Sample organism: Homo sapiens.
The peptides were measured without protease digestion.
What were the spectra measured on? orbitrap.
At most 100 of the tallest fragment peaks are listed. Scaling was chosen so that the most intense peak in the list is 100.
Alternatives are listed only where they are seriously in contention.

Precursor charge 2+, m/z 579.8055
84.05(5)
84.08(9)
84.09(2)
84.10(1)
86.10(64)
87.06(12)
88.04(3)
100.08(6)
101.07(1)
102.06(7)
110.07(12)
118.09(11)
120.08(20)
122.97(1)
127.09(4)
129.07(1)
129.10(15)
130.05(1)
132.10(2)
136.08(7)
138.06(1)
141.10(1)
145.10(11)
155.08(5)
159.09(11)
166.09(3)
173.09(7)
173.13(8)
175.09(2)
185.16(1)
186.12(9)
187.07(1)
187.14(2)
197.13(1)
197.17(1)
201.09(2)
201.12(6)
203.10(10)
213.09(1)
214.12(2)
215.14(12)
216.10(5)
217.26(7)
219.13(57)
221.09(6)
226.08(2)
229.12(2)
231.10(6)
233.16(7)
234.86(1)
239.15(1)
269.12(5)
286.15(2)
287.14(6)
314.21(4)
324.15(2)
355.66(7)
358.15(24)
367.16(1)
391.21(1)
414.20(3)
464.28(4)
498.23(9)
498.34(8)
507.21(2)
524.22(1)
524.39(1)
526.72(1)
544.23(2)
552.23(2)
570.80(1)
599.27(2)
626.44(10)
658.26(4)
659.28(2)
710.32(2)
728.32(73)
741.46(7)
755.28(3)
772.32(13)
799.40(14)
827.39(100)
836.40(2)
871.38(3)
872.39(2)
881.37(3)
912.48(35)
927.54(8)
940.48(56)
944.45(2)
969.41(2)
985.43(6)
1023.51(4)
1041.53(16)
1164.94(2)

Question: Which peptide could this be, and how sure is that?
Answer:
1) REPDTEVITV [very strong]

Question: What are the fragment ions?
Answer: 84.05 (immonium E-H2O), 86.10 (immonium L/I), 88.04 (immonium D), 100.08 (y1-H2O), 102.06 (immonium E), 118.09 (y1), 187.14 (int. IT-CO), 197.13 (int. IT-H2O), 201.12 (y2-H2O), 203.10 (int. TE-CO), 213.09 (int. PD), 215.14 (int. IT), 219.13 (y2), 229.12 (int. EV), 231.10 (int. TE), 269.12 (b2-NH3), 286.15 (b2), 314.21 (y3-H2O), 355.66 (b6-H2O++), 414.20 (b7++), 498.23 (b4), 570.80 (p-H2O++), 599.27 (b5), 710.32 (b6-H2O), 728.32 (b6), 799.40 (a7), 827.39 (b7), 912.48 (a8), 940.48 (b8), 1023.51 (b9-H2O), 1041.53 (b9)

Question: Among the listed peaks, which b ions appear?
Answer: b2, b4, b5, b6, b7, b8 and b9.

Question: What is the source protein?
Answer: Bcl-2-like protein 13 (BCL2L13, Q9BXK5), residues 358 to 367.